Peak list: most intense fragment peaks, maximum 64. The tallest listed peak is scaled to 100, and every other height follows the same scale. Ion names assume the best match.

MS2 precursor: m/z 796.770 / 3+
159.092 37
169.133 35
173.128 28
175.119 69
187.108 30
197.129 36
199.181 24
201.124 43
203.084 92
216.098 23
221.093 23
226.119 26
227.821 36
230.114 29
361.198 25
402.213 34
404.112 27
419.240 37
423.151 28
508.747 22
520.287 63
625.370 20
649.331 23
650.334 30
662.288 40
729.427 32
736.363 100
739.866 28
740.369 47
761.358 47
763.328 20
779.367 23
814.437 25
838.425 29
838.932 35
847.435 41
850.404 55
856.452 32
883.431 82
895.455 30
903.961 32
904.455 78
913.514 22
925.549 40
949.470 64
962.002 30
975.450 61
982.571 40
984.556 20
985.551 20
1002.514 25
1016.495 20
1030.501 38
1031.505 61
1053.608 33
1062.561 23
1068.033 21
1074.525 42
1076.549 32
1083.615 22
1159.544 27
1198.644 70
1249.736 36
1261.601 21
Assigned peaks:
mz,ion
729.427,y9
925.549,y11
982.571,y12
1053.608,y13
1249.736,y15
625.370,y15++
201.124,y2-NH3
779.367,b8-NH3
197.129,a2
Sequence: (-17.03)-QLISQGADIVMPVAGPVGLGAAAAAK
Probability correct: 0.60
Could also be: anything else 0.40

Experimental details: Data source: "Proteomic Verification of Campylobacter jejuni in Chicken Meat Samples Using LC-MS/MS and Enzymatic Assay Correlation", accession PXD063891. Colonies lysed in urea or SDS loading buffer with heat, short SDS-PAGE stacking into one band, in-gel trypsin digestion, desalting; nanoLC C18 20-min gradient, Orbitrap Exploris 240 positive mode DDA. Sample conditions: material: bacterial colonies isolated from retail chicken meat; medium: selective agar, microaerobic, 37 °C; extract: whole-cell lysate, in-gel trypsin digest. Proteins were digested with trypsin. Instrument | Orbitrap Exploris 240.